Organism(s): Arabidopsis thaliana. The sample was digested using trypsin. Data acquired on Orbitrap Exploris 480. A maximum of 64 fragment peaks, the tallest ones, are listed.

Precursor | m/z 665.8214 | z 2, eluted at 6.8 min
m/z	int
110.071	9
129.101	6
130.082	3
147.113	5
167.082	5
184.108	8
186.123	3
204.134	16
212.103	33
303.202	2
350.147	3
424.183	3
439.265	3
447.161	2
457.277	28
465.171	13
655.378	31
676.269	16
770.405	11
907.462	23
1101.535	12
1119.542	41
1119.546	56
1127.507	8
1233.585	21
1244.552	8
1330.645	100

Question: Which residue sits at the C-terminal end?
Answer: K (lysine).

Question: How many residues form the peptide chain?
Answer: 13 residues long.

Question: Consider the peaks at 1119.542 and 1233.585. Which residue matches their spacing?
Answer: Gap of 114.043 observed, consistent with residue mass 114.043 for asparagine (N).

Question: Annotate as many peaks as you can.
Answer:
- 147.113: y1
- 204.134: y2
- 303.202: y3
- 457.277: y5
- 655.378: y7
- 770.405: y8
- 907.462: y9
- 1119.542: y11
- 1233.585: y12
- 212.103: b2
- 424.183: b4
- 676.269: b6
- 1127.507: b11
- 129.101: y1-H2O
- 186.123: y2-H2O
- 1101.535: y11-H2O
- 184.108: a2
- 1330.645: precursor
- 350.147: internal PDH
- 465.171: internal PDHD
- 110.071: H immonium

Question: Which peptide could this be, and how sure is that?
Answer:
1. PNPDHDPTPGVGK (confident, 99%)

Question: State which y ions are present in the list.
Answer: y1, y2, y3, y5, y7, y8, y9, y11 and y12.